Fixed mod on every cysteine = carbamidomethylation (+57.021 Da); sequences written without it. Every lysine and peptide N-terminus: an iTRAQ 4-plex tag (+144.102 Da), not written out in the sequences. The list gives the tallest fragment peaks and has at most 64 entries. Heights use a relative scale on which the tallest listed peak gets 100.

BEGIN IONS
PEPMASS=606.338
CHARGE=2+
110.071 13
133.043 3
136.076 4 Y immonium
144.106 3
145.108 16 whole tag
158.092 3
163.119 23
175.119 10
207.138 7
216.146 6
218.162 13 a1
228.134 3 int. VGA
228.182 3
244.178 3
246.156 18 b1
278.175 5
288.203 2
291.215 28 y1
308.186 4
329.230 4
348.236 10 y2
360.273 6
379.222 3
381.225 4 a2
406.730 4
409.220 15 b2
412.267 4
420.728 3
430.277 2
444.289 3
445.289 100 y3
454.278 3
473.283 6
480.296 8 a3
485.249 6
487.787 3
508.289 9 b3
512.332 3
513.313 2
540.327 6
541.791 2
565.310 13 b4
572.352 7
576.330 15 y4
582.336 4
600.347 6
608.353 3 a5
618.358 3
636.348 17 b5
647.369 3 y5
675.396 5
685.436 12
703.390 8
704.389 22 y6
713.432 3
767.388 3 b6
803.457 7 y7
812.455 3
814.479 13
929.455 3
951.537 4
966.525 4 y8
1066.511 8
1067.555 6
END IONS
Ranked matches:
- TYVGAMPGK (confident, 99%)
Mods: only the fixed ones
Formula: C49[13C]6H90N12[15N]2O14S
Source protein: Lon protease homolog, mitochondrial (Lonp1, Q8CGK3)

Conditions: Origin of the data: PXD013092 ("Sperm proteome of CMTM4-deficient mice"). Organism of origin: Mus musculus. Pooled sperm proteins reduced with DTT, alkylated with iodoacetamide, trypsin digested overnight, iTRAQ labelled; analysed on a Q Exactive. Sample conditions: material: sperm; itraq mix: Cmtm4 knockout and wild type. Proteins were proteolysed with trypsin. Instrument = Q Exactive.